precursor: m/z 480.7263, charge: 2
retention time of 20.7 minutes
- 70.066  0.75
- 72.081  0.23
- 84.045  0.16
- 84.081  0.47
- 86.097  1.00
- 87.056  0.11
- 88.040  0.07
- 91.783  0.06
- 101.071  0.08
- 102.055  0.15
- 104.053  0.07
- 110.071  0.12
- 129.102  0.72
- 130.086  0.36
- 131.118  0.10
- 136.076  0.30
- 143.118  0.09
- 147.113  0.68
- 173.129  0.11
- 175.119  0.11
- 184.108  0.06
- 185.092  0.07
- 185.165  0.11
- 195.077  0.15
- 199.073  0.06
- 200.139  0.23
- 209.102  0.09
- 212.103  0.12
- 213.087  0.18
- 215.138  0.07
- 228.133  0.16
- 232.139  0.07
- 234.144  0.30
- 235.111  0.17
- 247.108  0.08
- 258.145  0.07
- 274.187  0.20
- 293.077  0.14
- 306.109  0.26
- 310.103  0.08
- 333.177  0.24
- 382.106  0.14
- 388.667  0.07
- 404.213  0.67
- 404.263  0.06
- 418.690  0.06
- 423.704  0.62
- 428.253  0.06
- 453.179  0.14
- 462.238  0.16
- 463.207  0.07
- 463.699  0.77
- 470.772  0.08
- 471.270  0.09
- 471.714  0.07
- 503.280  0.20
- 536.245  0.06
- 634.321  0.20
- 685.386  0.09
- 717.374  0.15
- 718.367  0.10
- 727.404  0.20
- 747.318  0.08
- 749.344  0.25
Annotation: y1 = 147.113; y3 = 333.177; y4 = 404.213; y5 = 503.280; y6 = 634.321; y7 = 749.344; y8^2 = 423.704; b2 = 212.103; y1-H2O = 129.102; y1-NH3 = 130.086; y2-H2O = 258.145; b2-NH3 = 195.077; b3-NH3 = 310.103; a1 = 87.056; a2 = 184.108; int(VAG) = 228.133; Imm-P = 70.066; Imm-V = 72.081; Imm-E-H2O = 84.045; Imm-K-NH3 = 84.081; Imm-D = 88.040; Imm-E = 102.055; Imm-M = 104.053
Candidate: NPDMVAGEK
Assignment confidence: 99%
Modified residues: none; Calculated monoisotopic mass: 959.4382 Da; Intensity explained: 51%; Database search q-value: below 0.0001; From protein: Eukaryotic translation initiation factor 2 subunit 2 (Eif2s2, Q99L45); Position in protein: 189-197; Order taken from the database: G7-E8

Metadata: The analysed material came from Mus musculus. Conditions of this sample: material: retina; genotype: Pde6b rd10 homozygous; health: retinitis pigmentosa model; time: postnatal day 38; setting: dark rearing to postnatal day 28, then cyclic light rearing for 9 days; sex: male. Proteolysis: trypsin. MS instrument: Q Exactive | fragmentation: HCD.